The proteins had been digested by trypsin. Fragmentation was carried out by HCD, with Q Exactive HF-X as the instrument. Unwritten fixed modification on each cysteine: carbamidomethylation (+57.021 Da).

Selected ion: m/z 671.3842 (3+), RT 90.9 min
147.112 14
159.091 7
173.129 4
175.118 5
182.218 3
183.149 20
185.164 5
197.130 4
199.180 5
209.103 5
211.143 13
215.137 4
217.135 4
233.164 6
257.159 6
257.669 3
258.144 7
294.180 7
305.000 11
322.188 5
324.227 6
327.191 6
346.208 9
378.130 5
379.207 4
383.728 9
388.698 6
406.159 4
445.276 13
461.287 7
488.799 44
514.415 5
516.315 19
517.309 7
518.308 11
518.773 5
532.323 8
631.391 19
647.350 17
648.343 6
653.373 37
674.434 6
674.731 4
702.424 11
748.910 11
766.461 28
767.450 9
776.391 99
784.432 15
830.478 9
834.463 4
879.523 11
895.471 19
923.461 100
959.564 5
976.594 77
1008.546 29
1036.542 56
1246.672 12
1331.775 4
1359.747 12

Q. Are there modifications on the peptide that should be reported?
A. No modification to report.

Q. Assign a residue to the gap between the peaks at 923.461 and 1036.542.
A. Measured gap 113.081 versus residue mass 113.084: a match to leucine or isoleucine (L/I).

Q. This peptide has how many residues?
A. 17 residues in total.

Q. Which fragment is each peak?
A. 147.112: y1; 346.208: y3; 445.276: y4; 516.315: y5; 653.373: y6; 327.191: y6 2+; 766.461: y7; 383.728: y7 2+; 976.594: y9; 488.799: y9 2+; 518.308: b4; 647.350: b5; 776.391: b6; 388.698: b6 2+; 923.461: b7; 1036.542: b8; 518.773: b8 2+; 1246.672: b10; 1359.747: b11; 748.910: b12 2+; 784.432: b13 2+; 257.159: y2-H2O; 258.144: y2-NH3; 959.564: y9-NH3; 895.471: a7; 1008.546: a8; 1331.775: a11; 183.149: int. LP-CO; 197.130: int. IT-H2O; 209.103: int. HA; 211.143: int. LP; 215.137: int. IT; 322.188: int. LHA; 324.227: int. LPI; 379.207: int. HAVA; 406.159: int. FEE; 461.287: int. PILH; 532.323: int. PILHA; 631.391: int. PILHAV

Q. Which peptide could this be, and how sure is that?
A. RITFEEFLPILHAVAQK
Estimated probability: 99%

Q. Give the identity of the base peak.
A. What appears at m/z 923.461 is b7, namely the first 7 residues (RITFEEF), charge 1+.

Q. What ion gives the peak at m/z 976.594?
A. The ion at m/z 976.594 is y9, corresponding to the last 9 residues (PILHAVAQK), charge 1+.

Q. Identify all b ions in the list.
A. b4, b5, b6, b7, b8, b10, b11, b12 and b13.